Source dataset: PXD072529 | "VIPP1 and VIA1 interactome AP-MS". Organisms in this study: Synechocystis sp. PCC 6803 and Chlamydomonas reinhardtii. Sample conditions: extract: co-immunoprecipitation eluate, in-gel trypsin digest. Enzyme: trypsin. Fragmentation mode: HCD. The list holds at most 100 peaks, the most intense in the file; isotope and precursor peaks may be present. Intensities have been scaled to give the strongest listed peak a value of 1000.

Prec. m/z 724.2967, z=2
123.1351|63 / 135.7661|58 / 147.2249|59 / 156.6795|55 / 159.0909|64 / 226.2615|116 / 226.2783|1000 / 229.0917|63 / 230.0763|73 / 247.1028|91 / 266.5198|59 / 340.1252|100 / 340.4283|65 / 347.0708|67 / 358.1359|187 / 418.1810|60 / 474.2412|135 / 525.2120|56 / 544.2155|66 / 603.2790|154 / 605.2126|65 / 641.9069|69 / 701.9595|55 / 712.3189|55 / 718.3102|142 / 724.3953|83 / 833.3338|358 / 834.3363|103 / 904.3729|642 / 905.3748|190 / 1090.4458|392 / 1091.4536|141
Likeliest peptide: DGGQWADDEGGAGGR (very high)
Chemical formula: C57H82N20O25
Error: +2.0 ppm
Bond coverage: 7 of 14
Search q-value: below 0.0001
Protein: Eukaryotic translation initiation factor 3 subunit C (CHLRE_04g217550v5, A0A2K3DTD5)
Organism: Chlamydomonas reinhardtii
Measured neutral mass: 1446.579 Da
Fragment ions: 904.3729 y_10; 1090.4458 y_11; 833.3338 y_9; 905.3748 y_10 iso1; 358.1359 b_4; 603.2790 y_7; 718.3102 y_8; 1091.4536 y_11 iso1; 474.2412 y_6; 834.3363 y_9 iso1; 340.1252 b_4-H2O; 230.0763 b_3; 544.2155 b_5; 159.0909 immonium W